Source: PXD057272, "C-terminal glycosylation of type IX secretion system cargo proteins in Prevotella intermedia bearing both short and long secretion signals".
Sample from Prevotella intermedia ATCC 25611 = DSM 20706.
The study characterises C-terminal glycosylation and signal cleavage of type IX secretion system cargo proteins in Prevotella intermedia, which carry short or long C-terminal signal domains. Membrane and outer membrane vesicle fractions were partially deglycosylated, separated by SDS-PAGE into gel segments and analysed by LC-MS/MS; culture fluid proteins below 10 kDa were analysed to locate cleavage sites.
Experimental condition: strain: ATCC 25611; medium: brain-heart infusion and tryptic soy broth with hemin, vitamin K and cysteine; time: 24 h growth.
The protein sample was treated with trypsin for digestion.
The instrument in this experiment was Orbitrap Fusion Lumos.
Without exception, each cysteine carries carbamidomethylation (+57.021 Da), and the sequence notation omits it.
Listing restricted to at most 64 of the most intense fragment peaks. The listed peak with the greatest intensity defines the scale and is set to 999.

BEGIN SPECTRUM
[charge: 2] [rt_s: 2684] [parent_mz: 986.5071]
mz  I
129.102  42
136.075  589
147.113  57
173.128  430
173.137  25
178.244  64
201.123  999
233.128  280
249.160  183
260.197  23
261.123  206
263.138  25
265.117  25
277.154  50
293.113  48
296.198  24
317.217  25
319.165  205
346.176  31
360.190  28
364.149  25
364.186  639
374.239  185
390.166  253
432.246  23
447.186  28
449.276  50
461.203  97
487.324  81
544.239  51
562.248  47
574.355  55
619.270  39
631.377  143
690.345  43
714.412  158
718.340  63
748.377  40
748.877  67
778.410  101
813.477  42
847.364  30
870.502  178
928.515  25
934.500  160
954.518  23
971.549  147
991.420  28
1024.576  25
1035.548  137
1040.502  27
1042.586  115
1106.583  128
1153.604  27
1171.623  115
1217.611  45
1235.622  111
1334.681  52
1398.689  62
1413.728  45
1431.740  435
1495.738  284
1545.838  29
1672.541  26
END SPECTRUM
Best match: TVYLPYEATGVM(ox)GSIGGIK
Confidence in the match: secure
PTMs: oxidation on M12
Molecular formula: C89H142N20O28S
Theoretical neutral mass: 1971.0023 Da
Mass error: -1.4 ppm
Annotated peaks: y1-H2O (129.102) | imm(Y) (136.075) | y1 (147.113) | a2 (173.128) | b2 (201.123) | internal-PY-CO (233.128) | internal-YL-CO (249.160) | y2 (260.197) | internal-PY (261.123) | internal-VY (263.138) | internal-YE-CO (265.117) | internal-YL (277.154) | internal-YE (293.113) | y3 (317.217) | b3-H2O (346.176) | internal-YEA (364.149) | b3 (364.186) | y4 (374.239) | internal-PYE (390.166) | internal-PYEA (461.203) | y5 (487.324) | internal-PYEAT (562.248) | y6 (574.355) | internal-PYEATG (619.270) | y7 (631.377) | y8-CH4SO (714.412) | y15++ (748.377) | y15++ isotope (748.877) | y8 (778.410) | y9-CH4SO (813.477) | y10-CH4SO (870.502) | y10 (934.500) | y11-CH4SO (971.549) | y11 (1035.548) | y12-CH4SO (1042.586) | y12 (1106.583) | y13-CH4SO (1171.623) | y13-H2O (1217.611) | y13 (1235.622) | y14 (1398.689) | y15-CH4SO (1431.740) | y15 (1495.738)